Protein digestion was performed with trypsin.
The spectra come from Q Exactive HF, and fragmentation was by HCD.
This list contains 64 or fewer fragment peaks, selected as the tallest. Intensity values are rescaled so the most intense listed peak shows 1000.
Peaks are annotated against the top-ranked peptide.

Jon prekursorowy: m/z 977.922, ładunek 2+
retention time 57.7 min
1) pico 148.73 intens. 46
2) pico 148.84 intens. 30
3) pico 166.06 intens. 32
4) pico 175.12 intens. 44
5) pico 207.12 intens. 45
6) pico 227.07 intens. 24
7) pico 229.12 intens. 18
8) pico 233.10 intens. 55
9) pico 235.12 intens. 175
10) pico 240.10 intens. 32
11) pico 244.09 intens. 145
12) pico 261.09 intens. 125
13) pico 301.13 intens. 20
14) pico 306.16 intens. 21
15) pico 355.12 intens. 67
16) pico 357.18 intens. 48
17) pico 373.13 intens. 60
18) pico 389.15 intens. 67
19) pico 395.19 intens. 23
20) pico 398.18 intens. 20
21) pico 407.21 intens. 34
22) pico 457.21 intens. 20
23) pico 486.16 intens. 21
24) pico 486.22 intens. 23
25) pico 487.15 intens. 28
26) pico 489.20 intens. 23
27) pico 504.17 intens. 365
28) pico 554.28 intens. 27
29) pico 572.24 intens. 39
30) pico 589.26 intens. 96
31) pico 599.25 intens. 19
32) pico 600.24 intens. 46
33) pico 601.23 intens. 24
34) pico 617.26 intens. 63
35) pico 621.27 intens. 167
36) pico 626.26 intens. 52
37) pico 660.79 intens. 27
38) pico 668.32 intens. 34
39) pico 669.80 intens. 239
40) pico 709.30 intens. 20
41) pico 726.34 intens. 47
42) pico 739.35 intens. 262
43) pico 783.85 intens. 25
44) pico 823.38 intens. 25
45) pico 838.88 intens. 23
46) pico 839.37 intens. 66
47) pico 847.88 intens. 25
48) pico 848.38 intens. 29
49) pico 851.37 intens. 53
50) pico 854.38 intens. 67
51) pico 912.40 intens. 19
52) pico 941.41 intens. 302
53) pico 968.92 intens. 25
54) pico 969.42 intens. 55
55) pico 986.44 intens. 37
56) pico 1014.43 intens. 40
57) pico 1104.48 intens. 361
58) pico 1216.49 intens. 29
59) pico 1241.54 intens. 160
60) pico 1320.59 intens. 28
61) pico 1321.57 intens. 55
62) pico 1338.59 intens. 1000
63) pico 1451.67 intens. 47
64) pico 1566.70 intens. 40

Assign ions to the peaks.
175.12 is y(1), 306.16 is y(2), 407.21 is y(3), 554.28 is y(4), 668.32 is y(5), 739.35 is y(6), 854.38 is y(7), 941.41 is y(8), 1104.48 is y(9), 1241.54 is y(10), 621.27 is y(10)^2+, 1338.59 is y(11), 669.80 is y(11)^2+, 1451.67 is y(12), 726.34 is y(12)^2+, 1566.70 is y(13), 783.85 is y(13)^2+, 847.88 is y(14)^2+, 912.40 is y(15)^2+, 261.09 is b(2), 389.15 is b(3), 504.17 is b(4), 617.26 is b(5), 851.37 is b(7), 1014.43 is b(8), 1216.49 is b(10), 1320.59 is y(11)-H2O, 1321.57 is y(11)-NH3, 660.79 is y(11)-H2O^2+, 838.88 is y(14)-H2O^2+, 839.37 is y(14)-NH3^2+, 486.16 is b(4)-H2O, 487.15 is b(4)-NH3, 599.25 is b(5)-H2O, 233.10 is a(2), 589.26 is a(5), 823.38 is a(7), 986.44 is a(8), 968.92 is prec-H2O^2+, 969.42 is prec-NH3^2+, 207.12 is internal PH-CO, 229.12 is internal DL, 235.12 is internal PH, 244.09 is internal QD, 301.13 is internal HY, 355.12 is internal EQD-H2O, 357.18 is internal QDL, 373.13 is internal EQD, 398.18 is internal PHY, 486.22 is internal EQDL, 600.24 is internal PHYSD, 848.38 is y(14)^2+ 13C

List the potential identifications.
MEQDLPHYSDANFTMR
Posterior probability: 0.99
Could also be: none in contention

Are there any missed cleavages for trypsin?
The peptide contains none.

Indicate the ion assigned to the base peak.
The peak at m/z 1338.59 is y(11): the last 11 residues (PHYSDANFTMR), charge 1+.

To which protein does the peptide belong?
Dipeptidyl-peptidase (PBR_0035, D8DXK2), residues 553 to 568.